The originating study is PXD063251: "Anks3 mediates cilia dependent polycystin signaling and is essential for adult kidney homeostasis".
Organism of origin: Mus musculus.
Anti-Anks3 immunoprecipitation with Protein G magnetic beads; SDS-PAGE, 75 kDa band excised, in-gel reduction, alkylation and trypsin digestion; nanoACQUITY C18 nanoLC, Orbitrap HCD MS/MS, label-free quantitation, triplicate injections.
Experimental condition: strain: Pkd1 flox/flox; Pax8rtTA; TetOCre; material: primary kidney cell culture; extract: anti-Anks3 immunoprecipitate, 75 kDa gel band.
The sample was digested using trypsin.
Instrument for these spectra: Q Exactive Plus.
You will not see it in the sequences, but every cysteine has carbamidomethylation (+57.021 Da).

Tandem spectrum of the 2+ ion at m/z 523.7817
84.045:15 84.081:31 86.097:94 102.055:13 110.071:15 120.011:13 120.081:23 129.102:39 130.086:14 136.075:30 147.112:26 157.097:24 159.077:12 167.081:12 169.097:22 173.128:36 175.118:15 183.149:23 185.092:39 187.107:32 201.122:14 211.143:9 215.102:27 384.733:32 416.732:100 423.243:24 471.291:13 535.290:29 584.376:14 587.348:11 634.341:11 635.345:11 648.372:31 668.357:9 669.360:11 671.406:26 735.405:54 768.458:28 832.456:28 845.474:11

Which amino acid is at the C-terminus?
That is lysine (K).

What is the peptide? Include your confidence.
* VDPSLGM(+15.99)IAK: almost certain

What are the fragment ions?
84.081,imm K-NH3
86.097,imm L/I
129.102,y1-H2O
130.086,y1-NH3
147.112,y1
157.097,internal PS-CO
167.081,internal PS-H2O
185.092,internal PS
187.107,a2
201.122,y2-NH3
215.102,b2
384.733,y8-CH4SO²⁺
416.732,y8²⁺
471.291,y5-CH4SO
535.290,y5
584.376,y6-CH4SO
648.372,y6
671.406,y7-CH4SO
735.405,y7
768.458,y8-CH4SO
832.456,y8